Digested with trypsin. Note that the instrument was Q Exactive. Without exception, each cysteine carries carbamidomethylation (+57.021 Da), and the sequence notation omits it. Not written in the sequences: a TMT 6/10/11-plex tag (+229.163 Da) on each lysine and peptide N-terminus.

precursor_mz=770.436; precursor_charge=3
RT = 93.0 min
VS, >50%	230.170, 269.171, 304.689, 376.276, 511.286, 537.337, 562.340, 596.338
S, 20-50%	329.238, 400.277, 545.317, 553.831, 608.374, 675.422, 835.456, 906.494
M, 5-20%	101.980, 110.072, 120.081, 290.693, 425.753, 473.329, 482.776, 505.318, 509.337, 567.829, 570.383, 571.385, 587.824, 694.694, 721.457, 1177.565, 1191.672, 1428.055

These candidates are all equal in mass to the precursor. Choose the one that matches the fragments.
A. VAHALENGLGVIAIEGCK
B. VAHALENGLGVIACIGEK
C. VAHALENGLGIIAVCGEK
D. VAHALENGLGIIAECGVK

Final answer: B, VAHALENGLGVIACIGEK. Totals of matched b and y ions: 16 for A, 19 for B, 16 for C and 14 for D.

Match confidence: 0.99
Peak labels: 511.286 (b8^2) | 562.340 (y3) | 376.276 (y1) | 537.337 (b3) | 230.170 (whole tag) | 596.338 (b10^2) | 269.171 (b3^2) | 304.689 (b4^2) | 906.494 (y6) | 608.374 (b4) | 400.277 (b2) | 835.456 (y5) | 545.317 (y3-NH3) | 675.422 (y4) | 329.238 (b1) | 482.776 (b7^2) | 721.457 (b5) | 1191.672 (b10) | 425.753 (b6^2) | 505.318 (y2) | 587.824 (b10-NH3^2) | 110.072 (imm. H) | 509.337 (a3) | 567.829 (b9^2)